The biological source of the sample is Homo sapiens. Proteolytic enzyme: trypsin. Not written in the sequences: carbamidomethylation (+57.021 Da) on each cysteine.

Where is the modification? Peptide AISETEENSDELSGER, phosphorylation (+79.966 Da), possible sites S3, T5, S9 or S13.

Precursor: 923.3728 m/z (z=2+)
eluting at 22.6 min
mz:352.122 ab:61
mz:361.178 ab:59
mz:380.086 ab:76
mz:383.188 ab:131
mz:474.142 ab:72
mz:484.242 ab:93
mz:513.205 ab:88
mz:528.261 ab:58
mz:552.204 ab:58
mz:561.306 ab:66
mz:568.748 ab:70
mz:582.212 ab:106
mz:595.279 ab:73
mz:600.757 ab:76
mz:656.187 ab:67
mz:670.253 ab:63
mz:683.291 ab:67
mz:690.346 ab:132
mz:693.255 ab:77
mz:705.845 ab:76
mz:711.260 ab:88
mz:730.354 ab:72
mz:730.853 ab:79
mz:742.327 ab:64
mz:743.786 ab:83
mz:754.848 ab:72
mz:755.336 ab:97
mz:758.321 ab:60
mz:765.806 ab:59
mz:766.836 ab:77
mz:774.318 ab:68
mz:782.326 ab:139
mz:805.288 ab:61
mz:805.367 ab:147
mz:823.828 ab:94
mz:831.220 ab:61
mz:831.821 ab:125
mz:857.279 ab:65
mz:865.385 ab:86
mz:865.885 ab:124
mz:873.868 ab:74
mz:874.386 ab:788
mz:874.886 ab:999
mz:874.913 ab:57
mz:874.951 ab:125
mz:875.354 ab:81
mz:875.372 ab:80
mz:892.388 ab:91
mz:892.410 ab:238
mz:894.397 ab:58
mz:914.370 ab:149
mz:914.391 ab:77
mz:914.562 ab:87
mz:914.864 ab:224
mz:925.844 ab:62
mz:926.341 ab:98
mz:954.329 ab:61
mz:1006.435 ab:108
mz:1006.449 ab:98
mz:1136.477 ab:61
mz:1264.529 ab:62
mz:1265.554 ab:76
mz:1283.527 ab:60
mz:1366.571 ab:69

The modification lies on S3, hence AIS(+79.97)ETEENSDELSGER. Evidence: b3 at 352.122 and y12++ at 683.291. Fits S3. Does not fit T5. S3 fits b5 at 582.212, y8 at 892.410 and y9 at 1006.449; the alternative, S9, fails to. Fits S3, not S13: y6 at 690.346, y7 at 805.367 and y8 at 892.410.

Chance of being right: 0.85
Could also be: AISET(+79.97)EENSDELSGER (confidence 0.15)
Interpreted peaks (first sequence): 352.122 (b3); 361.178 (y3); 383.188 (b4-H3PO4); 484.242 (b5-H3PO4); 561.306 (y5); 582.212 (b5); 683.291 (y12++); 690.346 (y6); 693.255 (b6-H2O); 711.260 (b6); 742.327 (b7-H3PO4); 782.326 (y14-H3PO4++); 805.367 (y7); 874.386 (precursor-H3PO4++); 874.886 (precursor-H3PO4++ iso1); 875.372 (y8-NH3); 892.410 (y8); 914.370 (precursor-H2O++); 914.864 (precursor-NH3++); 954.329 (b8); 1006.449 (y9); 1264.529 (y11)